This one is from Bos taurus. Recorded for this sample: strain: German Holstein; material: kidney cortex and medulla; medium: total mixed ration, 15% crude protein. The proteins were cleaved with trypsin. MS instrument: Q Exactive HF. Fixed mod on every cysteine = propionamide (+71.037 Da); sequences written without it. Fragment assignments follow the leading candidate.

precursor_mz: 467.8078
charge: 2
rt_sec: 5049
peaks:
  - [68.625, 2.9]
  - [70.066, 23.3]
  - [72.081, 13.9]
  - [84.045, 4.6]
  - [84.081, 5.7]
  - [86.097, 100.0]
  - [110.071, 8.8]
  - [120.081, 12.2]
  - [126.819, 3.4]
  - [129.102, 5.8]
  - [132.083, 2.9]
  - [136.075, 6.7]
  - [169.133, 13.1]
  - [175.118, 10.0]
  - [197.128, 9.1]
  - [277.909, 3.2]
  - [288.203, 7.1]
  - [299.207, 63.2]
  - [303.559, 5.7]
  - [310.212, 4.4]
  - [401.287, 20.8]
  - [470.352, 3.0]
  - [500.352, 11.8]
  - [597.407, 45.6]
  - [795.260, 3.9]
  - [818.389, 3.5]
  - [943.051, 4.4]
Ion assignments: 86.10 imm. L/I, 299.21 y5 2+, 597.41 y5, 70.07 imm. P, 401.29 y3, 72.08 imm. V, 500.35 y4, 175.12 y1, 197.13 a2, 288.20 y2, 84.05 a1, 310.21 a3
Putative IDs:
1. [Gln->pyro-Glu]-QLLPVLLR - very strong
PTMs: cyclisation to pyroglutamate on the N-terminus | Molecular formula: C45H79N11O10 | Precursor error: -0.1 ppm | Share of listed intensity explained: 79% | Bonds covered: 5 of 7 | Protein's organism: Bos taurus | Precursor neutral mass: 933.601 Da